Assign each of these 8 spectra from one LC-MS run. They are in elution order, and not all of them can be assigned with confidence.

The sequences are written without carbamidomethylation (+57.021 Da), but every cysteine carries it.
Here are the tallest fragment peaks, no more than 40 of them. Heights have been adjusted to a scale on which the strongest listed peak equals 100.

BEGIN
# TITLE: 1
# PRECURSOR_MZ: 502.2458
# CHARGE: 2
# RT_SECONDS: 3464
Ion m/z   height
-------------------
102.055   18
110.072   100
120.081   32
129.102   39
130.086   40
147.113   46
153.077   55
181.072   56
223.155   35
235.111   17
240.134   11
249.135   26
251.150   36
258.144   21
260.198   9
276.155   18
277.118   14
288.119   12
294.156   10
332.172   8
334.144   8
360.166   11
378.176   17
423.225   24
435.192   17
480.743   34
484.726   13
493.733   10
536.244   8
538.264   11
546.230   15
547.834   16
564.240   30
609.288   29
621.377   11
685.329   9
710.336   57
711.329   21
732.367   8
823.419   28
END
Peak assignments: 147.113 is y1 +K; 276.155 is y2 +E; 423.225 is y3 +F; 609.288 is y5 +GE; 710.336 is y6 +T; 823.419 is y7 +L; 181.072 is b1 +[+43.0058]-H; 294.156 is b2 +L; 129.102 is y1-H2O; 130.086 is y1-NH3; 258.144 is y2-H2O; 153.077 is a1; 493.733 is precursor-NH3 2+; 277.118 is int. EF; 288.119 is int. TGE; 102.055 is immonium E; 110.072 is immonium H; 120.081 is immonium F
Rank 1: [+43.0058]-HLTGEFEK
Match confidence: good, 90%

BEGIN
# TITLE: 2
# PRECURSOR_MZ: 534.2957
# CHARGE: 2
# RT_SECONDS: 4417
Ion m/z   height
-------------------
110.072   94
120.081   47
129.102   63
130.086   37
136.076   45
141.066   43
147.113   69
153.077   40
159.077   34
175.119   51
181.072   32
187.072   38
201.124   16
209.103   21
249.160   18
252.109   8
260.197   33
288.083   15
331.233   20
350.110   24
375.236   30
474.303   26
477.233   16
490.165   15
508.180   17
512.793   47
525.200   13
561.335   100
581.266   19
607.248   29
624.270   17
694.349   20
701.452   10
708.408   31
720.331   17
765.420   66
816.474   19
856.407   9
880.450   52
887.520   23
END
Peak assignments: 147.113 is y1 +K; 260.197 is y2 +L; 331.233 is y3 +A; 701.452 is y7; 816.474 is y8 +D; 887.520 is y9 +A; 181.072 is b1 +[+43.0058]-H; 252.109 is b2 +A; 525.200 is b5 +DSA; 624.270 is b6 +V; 129.102 is y1-H2O; 130.086 is y1-NH3; 153.077 is a1; 110.072 is immonium H
Rank 1: [+43.0058]-HADSAVLALK
Match confidence: good, 90%
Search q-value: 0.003

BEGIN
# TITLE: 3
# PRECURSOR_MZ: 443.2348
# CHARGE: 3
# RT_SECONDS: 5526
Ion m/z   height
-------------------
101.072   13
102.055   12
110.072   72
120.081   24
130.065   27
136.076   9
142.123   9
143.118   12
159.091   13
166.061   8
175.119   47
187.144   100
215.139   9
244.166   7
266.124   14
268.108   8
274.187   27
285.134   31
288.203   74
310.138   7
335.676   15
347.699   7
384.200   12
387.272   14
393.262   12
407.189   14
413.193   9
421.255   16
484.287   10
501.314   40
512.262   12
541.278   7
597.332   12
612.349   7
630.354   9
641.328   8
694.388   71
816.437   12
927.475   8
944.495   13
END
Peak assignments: none made
Rank 1: no confident match

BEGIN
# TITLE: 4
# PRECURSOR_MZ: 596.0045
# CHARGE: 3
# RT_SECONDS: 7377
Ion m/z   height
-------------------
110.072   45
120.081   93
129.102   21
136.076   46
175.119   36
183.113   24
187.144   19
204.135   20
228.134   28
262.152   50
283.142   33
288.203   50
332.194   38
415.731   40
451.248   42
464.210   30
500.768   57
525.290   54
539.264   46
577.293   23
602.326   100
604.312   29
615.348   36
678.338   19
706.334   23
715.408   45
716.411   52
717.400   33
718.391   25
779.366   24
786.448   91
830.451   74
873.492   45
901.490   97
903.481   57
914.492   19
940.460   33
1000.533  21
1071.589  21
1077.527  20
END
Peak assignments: 204.135 is y2 +GK; 332.194 is y4 +GA; 602.326 is y7 +GNV; 715.408 is y8 +L; 786.448 is y9 +A; 716.411 is b6; 830.451 is b7 +N; 415.731 is b7 2+; 901.490 is b8 +A; 451.248 is b8 2+; 1071.589 is b10 +VA; 129.102 is y1-H2O; 873.492 is a8; 228.134 is int. LN; 120.081 is immonium F
Rank 1: R[+14.0157]PSTFLNAVALGNVGAGK
Match confidence: speculative, 35%

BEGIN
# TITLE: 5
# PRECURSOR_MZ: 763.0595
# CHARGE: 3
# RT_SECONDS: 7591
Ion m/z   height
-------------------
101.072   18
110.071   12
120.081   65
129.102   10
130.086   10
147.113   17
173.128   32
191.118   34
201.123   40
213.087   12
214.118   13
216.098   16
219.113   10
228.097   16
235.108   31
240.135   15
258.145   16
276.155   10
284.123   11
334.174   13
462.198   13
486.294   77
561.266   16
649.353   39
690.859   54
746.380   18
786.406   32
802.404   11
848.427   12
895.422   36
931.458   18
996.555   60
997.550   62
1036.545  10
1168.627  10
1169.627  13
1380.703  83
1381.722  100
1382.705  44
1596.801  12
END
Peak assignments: 147.113 is y1 +K; 276.155 is y2 +E; 486.294 is y4 +PL; 649.353 is y5 +Y; 786.406 is y6 +H; 996.555 is y8 +PL; 1168.627 is y10 +AT; 201.123 is b2 +IS; 258.145 is b3 +G; 129.102 is y1-H2O; 130.086 is y1-NH3; 240.135 is b3-H2O; 173.128 is a2; 334.174 is int. SFV; 110.071 is immonium H; 120.081 is immonium F; 997.550 is y8 13C; 1169.627 is y10 13C
Rank 1: ISGTSFVSHSDATPLHYPLEK isolated at M+1
Match confidence: good, 90%
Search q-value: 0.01

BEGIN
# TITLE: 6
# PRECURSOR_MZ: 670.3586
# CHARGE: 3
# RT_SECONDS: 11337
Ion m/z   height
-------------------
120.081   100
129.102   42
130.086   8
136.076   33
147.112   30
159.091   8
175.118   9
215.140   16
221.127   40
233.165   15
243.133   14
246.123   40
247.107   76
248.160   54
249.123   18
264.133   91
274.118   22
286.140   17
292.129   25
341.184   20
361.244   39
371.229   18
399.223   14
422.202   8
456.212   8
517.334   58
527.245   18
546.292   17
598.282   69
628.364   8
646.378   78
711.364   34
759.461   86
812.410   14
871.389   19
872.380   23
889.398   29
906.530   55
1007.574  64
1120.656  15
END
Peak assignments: none made
Rank 1: unidentified

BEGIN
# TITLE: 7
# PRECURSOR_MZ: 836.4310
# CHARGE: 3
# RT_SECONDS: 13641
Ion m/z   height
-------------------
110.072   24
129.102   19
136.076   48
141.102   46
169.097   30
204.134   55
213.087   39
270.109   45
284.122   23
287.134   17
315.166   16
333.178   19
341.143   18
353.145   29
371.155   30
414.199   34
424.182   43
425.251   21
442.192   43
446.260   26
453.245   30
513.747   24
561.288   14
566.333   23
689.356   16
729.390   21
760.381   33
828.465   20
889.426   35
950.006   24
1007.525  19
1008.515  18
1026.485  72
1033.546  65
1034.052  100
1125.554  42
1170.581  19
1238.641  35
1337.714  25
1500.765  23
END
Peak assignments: none made
Rank 1: unknown

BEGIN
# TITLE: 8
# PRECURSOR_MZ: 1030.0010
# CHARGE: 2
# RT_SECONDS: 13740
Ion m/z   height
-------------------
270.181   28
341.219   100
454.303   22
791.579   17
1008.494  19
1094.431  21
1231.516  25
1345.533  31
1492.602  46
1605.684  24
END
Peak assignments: 1094.431 is y9; 1231.516 is y10 +H; 1345.533 is y11 +N; 1492.602 is y12 +F; 1605.684 is y13 +L; 270.181 is b2 +[+43.0058]-IL; 341.219 is b3 +A; 454.303 is b4 +L
Rank 1: [+43.0058]-ILALLFNHCESEEEGVR
Match confidence: speculative, 35%

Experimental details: Digestion was done with trypsin. Spectrometer: Q Exactive.